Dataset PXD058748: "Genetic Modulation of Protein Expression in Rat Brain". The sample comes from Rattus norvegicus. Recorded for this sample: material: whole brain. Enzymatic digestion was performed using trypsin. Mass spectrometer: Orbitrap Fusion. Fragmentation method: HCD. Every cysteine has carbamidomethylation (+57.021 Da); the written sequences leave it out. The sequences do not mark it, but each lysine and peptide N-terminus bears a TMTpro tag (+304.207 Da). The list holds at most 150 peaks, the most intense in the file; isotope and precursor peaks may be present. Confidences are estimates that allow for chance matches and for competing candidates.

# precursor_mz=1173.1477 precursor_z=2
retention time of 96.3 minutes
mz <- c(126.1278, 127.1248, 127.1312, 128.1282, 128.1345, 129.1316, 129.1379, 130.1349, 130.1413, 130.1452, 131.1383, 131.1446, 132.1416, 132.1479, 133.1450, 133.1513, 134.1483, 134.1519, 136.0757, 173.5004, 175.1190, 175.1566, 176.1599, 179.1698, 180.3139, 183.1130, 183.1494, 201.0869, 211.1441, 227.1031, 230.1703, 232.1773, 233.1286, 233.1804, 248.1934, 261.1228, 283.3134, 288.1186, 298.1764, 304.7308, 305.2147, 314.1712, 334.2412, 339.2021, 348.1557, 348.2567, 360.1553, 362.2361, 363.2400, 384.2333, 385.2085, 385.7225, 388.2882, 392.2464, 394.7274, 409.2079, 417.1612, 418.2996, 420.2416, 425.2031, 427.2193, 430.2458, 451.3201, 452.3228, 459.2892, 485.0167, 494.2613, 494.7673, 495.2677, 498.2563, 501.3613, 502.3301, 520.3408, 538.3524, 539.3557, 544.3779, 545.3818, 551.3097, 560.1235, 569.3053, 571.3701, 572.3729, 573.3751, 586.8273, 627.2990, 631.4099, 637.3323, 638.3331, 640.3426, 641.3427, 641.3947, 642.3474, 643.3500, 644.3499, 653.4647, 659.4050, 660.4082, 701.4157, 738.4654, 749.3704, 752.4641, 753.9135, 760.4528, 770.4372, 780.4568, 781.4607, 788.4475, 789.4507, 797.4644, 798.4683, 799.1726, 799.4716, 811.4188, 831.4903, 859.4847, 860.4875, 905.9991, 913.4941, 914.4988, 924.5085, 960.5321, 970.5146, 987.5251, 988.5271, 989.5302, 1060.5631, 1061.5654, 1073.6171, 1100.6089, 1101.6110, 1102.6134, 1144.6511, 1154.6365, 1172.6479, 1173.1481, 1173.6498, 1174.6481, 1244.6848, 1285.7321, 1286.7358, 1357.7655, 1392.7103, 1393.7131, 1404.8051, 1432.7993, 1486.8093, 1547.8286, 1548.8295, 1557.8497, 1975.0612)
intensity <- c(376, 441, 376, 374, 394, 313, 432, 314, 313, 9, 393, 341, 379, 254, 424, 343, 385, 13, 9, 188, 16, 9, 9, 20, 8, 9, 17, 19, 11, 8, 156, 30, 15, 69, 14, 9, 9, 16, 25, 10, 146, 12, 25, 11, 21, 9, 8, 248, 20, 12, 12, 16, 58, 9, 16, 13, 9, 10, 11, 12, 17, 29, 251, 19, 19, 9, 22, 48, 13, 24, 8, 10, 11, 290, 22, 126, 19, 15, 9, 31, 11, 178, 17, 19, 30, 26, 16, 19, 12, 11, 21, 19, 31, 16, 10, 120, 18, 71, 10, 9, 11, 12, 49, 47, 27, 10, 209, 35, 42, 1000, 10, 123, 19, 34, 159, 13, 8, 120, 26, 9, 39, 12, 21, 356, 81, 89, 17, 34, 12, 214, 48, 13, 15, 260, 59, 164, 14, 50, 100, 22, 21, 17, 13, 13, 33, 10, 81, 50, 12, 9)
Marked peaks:
y4 798.4683
tag reporter 127.1248
tag reporter 129.1379
tag reporter 133.1450
tag reporter 128.1345
tag reporter 131.1383
tag reporter 134.1483
tag reporter 132.1416
tag reporter 126.1278
tag reporter 127.1312
tag reporter 128.1282
b7 988.5271
tag reporter 133.1513
tag reporter 131.1446
tag reporter 130.1349
tag reporter 130.1413
tag reporter 129.1316
y2 538.3524
tag reporter 132.1479
y1 451.3201
b1 362.2361
b8 1101.6110
b5 788.4475
b3 572.3729
parent^2+ M+1 1173.6498
b6 859.4847
cleaved tag 305.2147
a3 544.3779
y4 M+1 799.4716
y5 913.4941
b4 659.4050
b10 1285.7321
y6 1060.5631
b12 1547.8286
b7 M+1 989.5302
y3 701.4157
parent^2+ 1173.1481
b12 M+1 1548.8295
y8 1244.6848
a5 760.4528
b8 M+1 1102.6134
b5-H2O 770.4372
a7 960.5321
b5 M+1 789.4507
a6 831.4903
a8 1073.6171
b11 1432.7993
internal PLSEAE 627.2990
y4-H2O 780.4568
y5 M+1 914.4988
a4 631.4099
internal PLS 298.1764
a1 334.2412
internal PLSEA 498.2563
b10 M+1 1286.7358
y2 M+1 539.3557
internal PYS 348.1557
b4-H2O 641.3947
y9 1357.7655
b1 M+1 363.2400
a3 M+1 545.3818
internal EA 201.0869
y1 M+1 452.3228
b2 459.2892
b4 M+1 660.4082
internal PL-CO 183.1494
internal PLSE 427.2193
b3 M+1 573.3751
y6 M+1 1061.5654
internal SEA 288.1186
b9-H2O 1154.6365
internal PY-CO 233.1286
tag reporter 134.1519
b6 M+1 860.4875
a11 1404.8051
b7-H2O 970.5146
y11 1557.8497
internal AELA 385.2085
internal AEL 314.1712
internal PL 211.1441
y2-H2O 520.3408
y10 1486.8093
y4-H2O M+1 781.4607
immonium Y 136.0757
internal PY 261.1228
internal SEAE 417.1612
tag reporter 130.1452
internal FDP 360.1553
Top candidate: GPLSEAELALFDPYSK (0.99)
Mods: only the fixed ones
Molecular formula: C96[13C]14H171N19[15N]4O32
Calculated monoisotopic mass: 2344.2812 Da
Mass error: -0.1 ppm
Backbone bonds with an ion: 14 of 15
Protein match: Sorting nexin-15 (Snx15, Q4V896)
Precursor neutral mass: 2344.281 Da
Order not shown by the fragments: A9-L10